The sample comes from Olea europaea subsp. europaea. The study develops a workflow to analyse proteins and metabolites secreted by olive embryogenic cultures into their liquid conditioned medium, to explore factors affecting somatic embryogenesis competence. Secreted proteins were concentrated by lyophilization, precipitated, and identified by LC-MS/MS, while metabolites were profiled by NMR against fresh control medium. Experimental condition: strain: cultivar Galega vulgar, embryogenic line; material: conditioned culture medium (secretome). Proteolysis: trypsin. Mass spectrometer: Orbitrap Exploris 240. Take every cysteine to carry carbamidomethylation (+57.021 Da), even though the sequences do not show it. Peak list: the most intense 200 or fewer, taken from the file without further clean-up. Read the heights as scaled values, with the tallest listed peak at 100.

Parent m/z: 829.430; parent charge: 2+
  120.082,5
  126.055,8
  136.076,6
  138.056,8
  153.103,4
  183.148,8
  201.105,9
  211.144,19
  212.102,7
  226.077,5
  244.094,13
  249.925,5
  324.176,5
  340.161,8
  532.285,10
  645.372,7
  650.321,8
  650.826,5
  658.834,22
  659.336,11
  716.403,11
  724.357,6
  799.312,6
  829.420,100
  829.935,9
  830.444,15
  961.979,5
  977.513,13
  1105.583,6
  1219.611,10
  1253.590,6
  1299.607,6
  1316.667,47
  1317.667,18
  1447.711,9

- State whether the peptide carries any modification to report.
  No, nothing to report.

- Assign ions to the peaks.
  y5 at 532.285 | y6 +I at 645.372 | y7 +A at 716.403 | y9 +FN at 977.513 | y10 +Q at 1105.583 | y11 +N at 1219.611 | y12 +P at 1316.667 | y12++ at 658.834 | y13 +M at 1447.711 | y13++ at 724.357 | b2 +LP at 211.144 | y12-NH3++ at 650.321 | b3-H2O at 324.176 | a2 at 183.148 | precursor++ at 829.420 | internal PN at 212.102 | internal PNQ at 340.161 | imm. F at 120.082 | y12-NH3++ isotope at 650.826 | y12++ isotope at 659.336 | y12 isotope at 1317.667

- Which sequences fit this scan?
  LPMPNQFNAITAQGR
Conf.: high, 99%
Alternative assignments: -

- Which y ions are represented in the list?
  y5, y6, y7, y9, y10, y11, y12 and y13.

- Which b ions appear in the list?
  b2.